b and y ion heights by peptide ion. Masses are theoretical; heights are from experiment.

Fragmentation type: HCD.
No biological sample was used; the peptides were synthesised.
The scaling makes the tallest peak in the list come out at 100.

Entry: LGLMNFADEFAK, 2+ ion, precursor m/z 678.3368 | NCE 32
<1242.582, 28> (y11+)
<1185.561, 6> (y10+)
<1072.477, 72> (y9+)
<991.455, 1> (b9+)
<941.436, 100> (y8+)
<827.393, 57> (y7+)
<680.325, 72> (y6+)
<676.349, 2> (b6+)
<609.288, 29> (y5+)
<593.284, 2> (y10++)
<536.742, 4> (y9++)
<529.280, 3> (b5+)
<494.261, 25> (y4+)
<415.237, 2> (b4+)
<414.200, 1> (y7++)
<365.218, 25> (y3+)
<284.197, 68> (b3+)
<218.150, 17> (y2+)
<171.113, 30> (b2+)
<147.113, 14> (y1+)

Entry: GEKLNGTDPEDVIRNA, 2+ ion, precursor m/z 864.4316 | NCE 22
<1300.613, 18> (y12+)
<1028.501, 14> (y9+)
<913.474, 100> (y8+)
<819.908, 44> (b15++)
<815.389, 88> (b8+)
<771.400, 29> (y14++)
<762.886, 24> (b14++)
<700.362, 15> (b7+)
<572.352, 15> (y5+)
<542.293, 15> (b5+)
<428.250, 15> (b4+)

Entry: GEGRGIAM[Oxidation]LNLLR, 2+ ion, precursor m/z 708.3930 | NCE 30
<1241.667, 12> (b12+)
<1128.583, 6> (b11+)
<1016.592, 10> (y9+)
<901.456, 5> (b9+)
<846.487, 11> (y7+)
<788.372, 5> (b8+)
<679.882, 14> (y12++)
<628.414, 7> (y5+)
<615.361, 100> (y11++)
<564.795, 6> (b11++)
<508.253, 9> (b10++)
<401.287, 5> (y3+)
<400.194, 10> (b4+)
<187.071, 3> (b2+)
<175.119, 45> (y1+)

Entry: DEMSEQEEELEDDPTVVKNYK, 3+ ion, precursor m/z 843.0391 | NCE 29
<1420.732, 5> (y12+)
<1307.648, 5> (y11+)
<1178.605, 12> (y10+)
<1142.020, 17> (y19++)
<1076.500, 30> (y18++)
<1063.578, 9> (y9+)
<1032.984, 12> (y17++)
<968.463, 14> (y16++)
<948.551, 45> (y8+)
<904.433, 16> (y15++)
<851.499, 4> (y7+)
<849.293, 4> (b7+)
<839.912, 12> (y14++)
<775.391, 6> (y13++)
<750.451, 9> (y6+)
<710.870, 12> (y12++)
<654.328, 6> (y11++)
<651.382, 24> (y5+)
<552.314, 23> (y4+)
<532.293, 3> (y9++)
<474.779, 22> (y8++)
<463.149, 7> (b4+)
<424.219, 15> (y3+)
<376.117, 15> (b3+)
<310.176, 8> (y2+)
<245.077, 100> (b2+)
<147.113, 18> (y1+)

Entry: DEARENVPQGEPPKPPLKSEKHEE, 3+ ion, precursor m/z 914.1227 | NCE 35
<1515.817, 4> (y13+)
<1418.764, 8> (y12+)
<1321.711, 3> (y11+)
<1225.544, 85> (b11+)
<1193.616, 56> (y10+)
<1164.103, 8> (b21++)
<1096.563, 23> (y9+)
<1039.480, 9> (b9+)
<999.511, 6> (y8+)
<886.427, 6> (y7+)
<822.933, 10> (y14++)
<814.369, 100> (b7+)
<758.412, 60> (y13++)
<715.301, 25> (b6+)
<709.886, 7> (y12++)
<671.299, 5> (y5+)
<613.276, 6> (b11++)
<601.258, 5> (b5+)
<597.312, 62> (y10++)
<548.785, 16> (y9++)
<542.257, 11> (y4+)
<520.244, 3> (b9++)
<472.215, 8> (b4+)
<456.215, 5> (b8++)
<414.162, 67> (y3+)
<245.077, 8> (b2+)

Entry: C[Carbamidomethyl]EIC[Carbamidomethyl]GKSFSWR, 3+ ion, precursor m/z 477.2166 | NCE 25
<1027.478, 1> (y8+)
<867.447, 10> (y7+)
<810.426, 1> (y6+)
<748.312, 1> (b6+)
<682.331, 31> (y5+)
<635.306, 32> (y10++)
<620.217, 3> (b5+)
<595.299, 14> (y4+)
<570.785, 100> (y9++)
<563.195, 3> (b4+)
<514.243, 69> (y8++)
<448.230, 21> (y3+)
<434.227, 15> (y7++)
<418.175, 3> (b7++)
<405.716, 3> (y6++)
<403.165, 9> (b3+)
<374.659, 1> (b6++)
<361.198, 3> (y2+)
<341.669, 2> (y5++)
<298.153, 2> (y4++)
<290.081, 28> (b2+)
<175.119, 10> (y1+)

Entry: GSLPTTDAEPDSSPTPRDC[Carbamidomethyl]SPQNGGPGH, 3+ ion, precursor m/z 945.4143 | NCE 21
<1456.644, 2> (b15+)
<1289.049, 52> (y25++)
<1281.539, 1> (y12+)
<1258.543, 1> (b13+)
<1240.523, 13> (y24++)
<1234.535, 1> (b24++)
<1189.999, 22> (y23++)
<1171.511, 2> (b12+)
<1139.475, 27> (y22++)
<1081.961, 25> (y21++)
<1046.443, 23> (y20++)
<1010.411, 1> (y10+)
<981.922, 100> (y19++)
<933.395, 10> (y18++)
<875.882, 12> (y17++)
<872.400, 23> (b9+)
<855.402, 6> (b17++)
<850.380, 1> (y9+)
<832.366, 6> (y16++)
<788.850, 9> (y15++)
<763.348, 3> (y8+)
<743.357, 6> (b8+)
<689.799, 8> (y13++)
<672.320, 8> (b7+)
<557.293, 5> (b6+)
<538.237, 1> (y6+)
<456.245, 5> (b5+)
<424.194, 2> (y5+)
<355.198, 4> (b4+)
<310.151, 3> (y3+)
<258.145, 5> (b3+)
<156.077, 2> (y1+)

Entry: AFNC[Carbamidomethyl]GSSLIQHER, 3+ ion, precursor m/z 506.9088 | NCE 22
<1026.533, 1> (y9+)
<724.341, 5> (y12++)
<682.363, 2> (y5+)
<650.807, 100> (y11++)
<593.785, 24> (y10++)
<569.279, 4> (y4+)
<513.770, 16> (y9++)
<493.186, 2> (b4+)
<485.259, 3> (y8++)
<441.743, 1> (y7++)
<441.220, 2> (y3+)
<333.156, 3> (b3+)
<304.162, 1> (y2+)
<219.113, 14> (b2+)
<175.119, 2> (y1+)